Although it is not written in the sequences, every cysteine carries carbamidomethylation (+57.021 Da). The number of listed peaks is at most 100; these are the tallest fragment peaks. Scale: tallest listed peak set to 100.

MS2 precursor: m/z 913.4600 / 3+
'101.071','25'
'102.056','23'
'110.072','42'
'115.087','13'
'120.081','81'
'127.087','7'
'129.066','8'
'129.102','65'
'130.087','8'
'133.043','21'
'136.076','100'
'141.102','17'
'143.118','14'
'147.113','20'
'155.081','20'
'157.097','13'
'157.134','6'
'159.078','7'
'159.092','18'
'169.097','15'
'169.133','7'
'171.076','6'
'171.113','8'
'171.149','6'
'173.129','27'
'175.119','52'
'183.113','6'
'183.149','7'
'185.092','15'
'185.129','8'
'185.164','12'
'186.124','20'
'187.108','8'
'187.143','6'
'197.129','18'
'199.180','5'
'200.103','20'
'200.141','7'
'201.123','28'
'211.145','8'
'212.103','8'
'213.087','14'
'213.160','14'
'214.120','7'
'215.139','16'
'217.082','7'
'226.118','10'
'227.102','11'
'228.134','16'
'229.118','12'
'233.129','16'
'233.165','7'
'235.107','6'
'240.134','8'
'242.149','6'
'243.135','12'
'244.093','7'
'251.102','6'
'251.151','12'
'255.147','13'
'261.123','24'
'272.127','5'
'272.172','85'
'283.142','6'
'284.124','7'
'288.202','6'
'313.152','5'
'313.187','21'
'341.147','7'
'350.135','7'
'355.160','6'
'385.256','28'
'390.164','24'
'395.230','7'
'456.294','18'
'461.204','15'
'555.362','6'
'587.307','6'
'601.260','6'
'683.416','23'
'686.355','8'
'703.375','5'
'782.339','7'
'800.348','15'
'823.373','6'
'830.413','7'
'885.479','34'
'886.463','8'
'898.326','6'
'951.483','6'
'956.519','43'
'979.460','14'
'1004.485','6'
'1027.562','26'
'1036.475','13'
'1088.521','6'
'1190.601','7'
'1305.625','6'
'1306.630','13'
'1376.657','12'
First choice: QALVQYM(ox)EGLNVADYAASDQVALPR, 90%
Molecular formula: C119H188N32O40S; Mass error: +7.3 ppm; Cleavages seen: 14 of 24; Protein match: Zinc finger CCCH domain-containing protein 7B (ZC3H7B, Q9UGR2); Location: 54-78; Taxon: Homo sapiens; Measured neutral mass: 2737.358 Da
Marked peaks: 101.07 a1, 102.06 imm(E), 136.08 imm(Y), 175.12 y1, 200.10 b2, 255.15 y2-NH3, 272.17 y2, 313.19 b3, 350.14 ADY internal, 385.26 y3, 395.23 b4-NH3, 456.29 y4, 555.36 y5, 587.31 y11-NH3(2+), 683.42 y6, 686.36 b6-NH3, 703.38 b6, 885.48 y8, 956.52 y9, 979.46 b8, 1027.56 y10, 1036.48 b9

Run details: Sampled organism(s): Homo sapiens. Sample details: strain: primary human umbilical vein endothelial cells (HUVEC); material: cells; extract: nuclear protein fraction; treatment: untreated control; method: Q Exactive, data-dependent label-free. Proteins were digested with trypsin. The experiment used HCD for fragmentation.